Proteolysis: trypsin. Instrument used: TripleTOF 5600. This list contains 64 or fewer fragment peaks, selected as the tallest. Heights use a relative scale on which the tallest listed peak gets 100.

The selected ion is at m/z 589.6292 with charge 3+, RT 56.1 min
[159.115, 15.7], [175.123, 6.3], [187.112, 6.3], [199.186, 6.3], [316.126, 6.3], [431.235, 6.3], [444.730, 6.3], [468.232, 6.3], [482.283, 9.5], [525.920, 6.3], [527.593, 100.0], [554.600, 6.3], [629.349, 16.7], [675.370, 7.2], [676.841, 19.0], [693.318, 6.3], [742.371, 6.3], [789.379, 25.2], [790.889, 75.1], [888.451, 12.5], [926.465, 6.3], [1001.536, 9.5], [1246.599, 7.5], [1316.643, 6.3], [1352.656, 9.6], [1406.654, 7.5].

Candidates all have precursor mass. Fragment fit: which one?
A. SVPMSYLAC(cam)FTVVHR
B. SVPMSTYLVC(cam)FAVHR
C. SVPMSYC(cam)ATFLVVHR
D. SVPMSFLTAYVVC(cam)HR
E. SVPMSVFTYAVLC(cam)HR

Choice B (SVPMSTYLVC(cam)FAVHR). b and y ions matched: 4 for A, 10 for B, 4 for C, 4 for D and 4 for E.

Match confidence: 99%
Peak identities: 159.115 = a_2 | 444.730 = y_7²⁺ | 482.283 = y_4 | 527.593 = y_13³⁺ | 629.349 = y_5 | 676.841 = y_11²⁺ | 742.371 = y_12²⁺ | 789.379 = y_6 | 790.889 = y_13²⁺ | 888.451 = y_7 | 1001.536 = y_8 | 1352.656 = y_11